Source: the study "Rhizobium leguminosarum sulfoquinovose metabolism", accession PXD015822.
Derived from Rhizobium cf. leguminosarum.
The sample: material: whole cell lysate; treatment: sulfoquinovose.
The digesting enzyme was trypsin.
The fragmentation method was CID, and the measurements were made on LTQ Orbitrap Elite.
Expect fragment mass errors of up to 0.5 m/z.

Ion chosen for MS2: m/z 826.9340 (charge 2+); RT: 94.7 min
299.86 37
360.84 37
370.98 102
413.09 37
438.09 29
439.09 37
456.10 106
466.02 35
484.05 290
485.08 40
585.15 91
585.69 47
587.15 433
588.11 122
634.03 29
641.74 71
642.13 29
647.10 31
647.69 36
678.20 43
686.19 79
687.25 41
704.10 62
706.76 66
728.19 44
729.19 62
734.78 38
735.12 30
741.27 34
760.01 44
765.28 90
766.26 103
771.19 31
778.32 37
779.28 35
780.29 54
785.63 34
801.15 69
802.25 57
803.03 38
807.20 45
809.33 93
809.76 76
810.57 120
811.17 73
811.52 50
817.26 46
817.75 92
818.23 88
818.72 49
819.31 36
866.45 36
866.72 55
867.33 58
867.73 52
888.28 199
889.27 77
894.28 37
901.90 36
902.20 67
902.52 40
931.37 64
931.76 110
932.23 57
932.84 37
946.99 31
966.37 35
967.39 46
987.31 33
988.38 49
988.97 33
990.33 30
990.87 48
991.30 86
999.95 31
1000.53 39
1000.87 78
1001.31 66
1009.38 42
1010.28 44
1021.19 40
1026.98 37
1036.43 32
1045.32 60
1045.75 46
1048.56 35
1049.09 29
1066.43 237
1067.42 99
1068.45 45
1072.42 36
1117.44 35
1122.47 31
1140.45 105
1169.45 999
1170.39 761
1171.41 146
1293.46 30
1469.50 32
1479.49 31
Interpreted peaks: y4 587.15; y5 686.19; y6 801.15; y7 888.28; y8 1001.31; y9 1072.42; y10 1169.45; y10++ 585.15; b4 370.98; b5 484.05; b8 765.28; b10 967.39; b11 1066.43; a5 456.10; parent-H2O++ 817.75; b5 isotope 485.08; y4 isotope 588.11; y5 isotope 687.25; y7 isotope 889.27; b11 isotope 1067.42; y10 isotope 1170.39
Candidate: ALADIPALSDVPEWR, 99%
Modified residues: none | Bond coverage: 8 of 14 | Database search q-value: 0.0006 | Measured neutral mass: 1651.853 Da